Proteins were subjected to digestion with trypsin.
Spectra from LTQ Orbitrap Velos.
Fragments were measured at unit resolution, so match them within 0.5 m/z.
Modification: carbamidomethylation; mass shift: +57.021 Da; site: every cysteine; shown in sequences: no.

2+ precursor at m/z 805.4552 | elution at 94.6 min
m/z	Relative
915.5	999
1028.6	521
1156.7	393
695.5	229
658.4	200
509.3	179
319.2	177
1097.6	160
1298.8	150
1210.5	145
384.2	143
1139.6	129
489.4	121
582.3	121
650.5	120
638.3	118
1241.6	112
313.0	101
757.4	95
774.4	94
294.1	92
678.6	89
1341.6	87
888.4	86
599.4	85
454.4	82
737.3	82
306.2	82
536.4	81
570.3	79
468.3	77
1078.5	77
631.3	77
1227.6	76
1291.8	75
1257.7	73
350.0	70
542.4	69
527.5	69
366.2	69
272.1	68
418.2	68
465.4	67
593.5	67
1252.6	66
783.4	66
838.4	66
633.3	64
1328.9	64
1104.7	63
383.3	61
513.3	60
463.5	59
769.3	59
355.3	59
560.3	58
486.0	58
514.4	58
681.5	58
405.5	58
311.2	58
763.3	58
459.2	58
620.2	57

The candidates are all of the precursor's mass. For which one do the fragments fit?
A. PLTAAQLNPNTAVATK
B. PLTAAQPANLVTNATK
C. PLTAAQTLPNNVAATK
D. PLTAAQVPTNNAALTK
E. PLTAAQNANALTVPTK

A; PLTAAQLNPNTAVATK. How many b and y ions match? 15 for A, 12 for B, 12 for C, 11 for D and 10 for E.

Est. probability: 99%
Annotation:
294.1 b3-H2O
319.2 y3
355.3 a4
383.3 b4
418.2 y4
454.4 b5
489.4 y5
582.3 b6
695.5 b7
888.4 b9-H2O
915.5 y9
1028.6 y10
1104.7 b11-NH3
1139.6 y11-NH3
1156.7 y11
1227.6 y12
1291.8 b13
1298.8 y13